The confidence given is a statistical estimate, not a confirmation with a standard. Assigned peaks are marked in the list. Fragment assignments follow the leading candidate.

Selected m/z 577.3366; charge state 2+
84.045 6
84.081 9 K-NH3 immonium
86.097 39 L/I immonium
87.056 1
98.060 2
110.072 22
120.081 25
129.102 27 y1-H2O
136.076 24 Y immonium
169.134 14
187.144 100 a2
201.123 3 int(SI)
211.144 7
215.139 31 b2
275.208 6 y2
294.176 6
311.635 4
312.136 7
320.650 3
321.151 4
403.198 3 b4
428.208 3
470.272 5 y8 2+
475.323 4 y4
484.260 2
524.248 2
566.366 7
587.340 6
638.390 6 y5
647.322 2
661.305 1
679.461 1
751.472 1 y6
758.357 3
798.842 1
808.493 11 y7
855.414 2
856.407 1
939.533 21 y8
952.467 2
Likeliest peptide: TIMGIYSIKK - confident
Calculated monoisotopic mass: 1152.6577 Da
Mass error: +0.8 ppm
Source protein: DNA replication licensing factor MCM5 (Mcm5, P49718)
Protein positions: 264-273
Termini: one end was not made by the enzyme
Order not fixed by the main ion series: T1-I2, S7-I8

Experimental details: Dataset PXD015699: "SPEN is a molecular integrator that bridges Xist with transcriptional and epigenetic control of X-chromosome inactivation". The sample comes from Mus musculus. Conditions of this sample: material: nuclear extract; extract: GFP-trap immunoprecipitate. Enzyme: trypsin. The fragmentation method was HCD, and the measurements were made on Q Exactive HF-X.